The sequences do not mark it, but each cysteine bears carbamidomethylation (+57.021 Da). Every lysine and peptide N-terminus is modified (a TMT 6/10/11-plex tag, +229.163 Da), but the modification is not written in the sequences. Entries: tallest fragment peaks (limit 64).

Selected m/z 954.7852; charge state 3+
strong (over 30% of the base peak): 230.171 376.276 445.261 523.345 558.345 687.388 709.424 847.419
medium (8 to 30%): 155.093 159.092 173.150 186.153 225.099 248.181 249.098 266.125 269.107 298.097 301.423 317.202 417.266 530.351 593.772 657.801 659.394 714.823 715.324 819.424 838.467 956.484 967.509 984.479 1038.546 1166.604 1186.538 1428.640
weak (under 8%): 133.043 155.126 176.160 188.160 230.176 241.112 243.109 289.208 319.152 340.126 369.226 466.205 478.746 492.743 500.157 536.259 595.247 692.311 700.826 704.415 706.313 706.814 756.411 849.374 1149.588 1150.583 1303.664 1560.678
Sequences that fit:
1. SQLECHSDQNMHQAEEWFK - confident
Chemical formula: C117[13C]8H186N32[15N]2O39S2
Precursor mass error: +2.5 ppm
Matched intensity: 86%
Cleavages seen: 18 of 18
Neutral mass: 2861.334 Da
Stretches of unproven order: none
Fragment assignments:
376.276  y1+
523.345  y2+
709.424  y3+
838.467  y4+
967.509  y5+
1038.546  y6+
1166.604  y7+
1303.664  y8+
317.202  b1+
445.261  b2+
558.345  b3+
687.388  b4+
847.419  b5+
984.479  b6+
492.743  b6++
536.259  b7++
1186.538  b8+
593.772  b8++
657.801  b9++
1428.640  b10+
714.823  b10++
1149.588  y7-NH3+
706.313  b10-NH3++
289.208  a1+
417.266  a2+
530.351  a3+
659.394  a4+
819.424  a5+
956.484  a6+
225.099  internal HS
241.112  internal MH-CO
243.109  internal QN
266.125  internal HQ
269.107  internal MH
298.097  internal CH
340.126  internal HSD
466.205  internal HQAE
500.157  internal CHSD
133.043  imm(C(cam))
159.092  imm(W)
230.171  cleaved tag
706.814  b10-NH3++ isotope
715.324  b10++ isotope
1150.583  y7-NH3+ isotope

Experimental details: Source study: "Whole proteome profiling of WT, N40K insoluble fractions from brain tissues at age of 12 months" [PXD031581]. Species of origin: Mus musculus. Insoluble proteome of hippocampus from 12-month-old wild-type and N40K transgenic mice (splicing-related Alzheimer's disease model) was profiled to find protein changes in insoluble fractions. Samples were TMT-multiplexed and fractionated by basic pH reverse-phase chromatography before LC-MS/MS. Sample details: run type: fraction series; material: hippocampus; time: 12 months of age; extract: RIPA-insoluble fraction (8 M urea, 2% SDS); tmt mix: wild type and N40K transgenic; fraction: 34. Digest: trypsin. Spectra from Q Exactive HF, fragmentation method HCD.